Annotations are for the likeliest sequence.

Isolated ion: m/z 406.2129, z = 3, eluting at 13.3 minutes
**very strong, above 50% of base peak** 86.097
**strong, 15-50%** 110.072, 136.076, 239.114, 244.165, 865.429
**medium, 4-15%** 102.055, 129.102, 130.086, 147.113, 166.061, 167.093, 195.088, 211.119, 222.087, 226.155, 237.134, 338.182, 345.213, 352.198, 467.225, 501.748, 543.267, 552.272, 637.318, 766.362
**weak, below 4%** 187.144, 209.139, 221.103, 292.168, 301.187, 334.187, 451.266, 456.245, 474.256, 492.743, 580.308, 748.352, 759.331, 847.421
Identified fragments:
86.10 imm L/I
102.06 imm E
110.07 imm H
129.10 y1-18
130.09 y1-17
136.08 imm Y
147.11 y1
187.14 a2
209.14 internal-HV-28
211.12 internal-TH-28
221.10 internal-TH-18
226.16 y2-18
237.13 internal-HV
239.11 internal-TH
244.17 y2
334.19 b3-18
338.18 internal-THV
345.21 y3
352.20 b3
451.27 b4
456.25 y4-18
467.23 internal-THVE
474.26 y4
492.74 y8-18^2+
501.75 y8^2+
543.27 y9-18^2+
552.27 y9^2+
580.31 b5
637.32 y5
748.35 y6-18
766.36 y6
847.42 y7-18
865.43 y7
Proposed peptide: ITHVEYETPK (0.99)
Modifications: none | Chemical formula: C55H85N13O18 | Calculated monoisotopic mass: 1215.6136 Da | Mass error: +2.7 ppm | Bond coverage: 9 of 9 | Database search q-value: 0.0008 | Protein match: Elongation factor Tu (tuf, B5Y989) | Location: 65-74 | Peptide ends: one end was not made by the enzyme

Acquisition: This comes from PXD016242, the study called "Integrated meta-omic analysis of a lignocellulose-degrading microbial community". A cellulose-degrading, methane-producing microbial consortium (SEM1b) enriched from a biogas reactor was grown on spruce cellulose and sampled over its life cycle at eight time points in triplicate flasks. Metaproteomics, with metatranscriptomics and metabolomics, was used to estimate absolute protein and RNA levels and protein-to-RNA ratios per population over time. Experimental condition: organism: SEM1b microbial consortium (Ruminiclostridium thermocellum, Coprothermobacter proteolyticus, Methanothermobacter thermautotrophicus and others); material: cells from culture; medium: spruce cellulose medium; time: 38 h. Enzyme used for proteolysis: trypsin. Spectra from Q Exactive, fragmentation method HCD.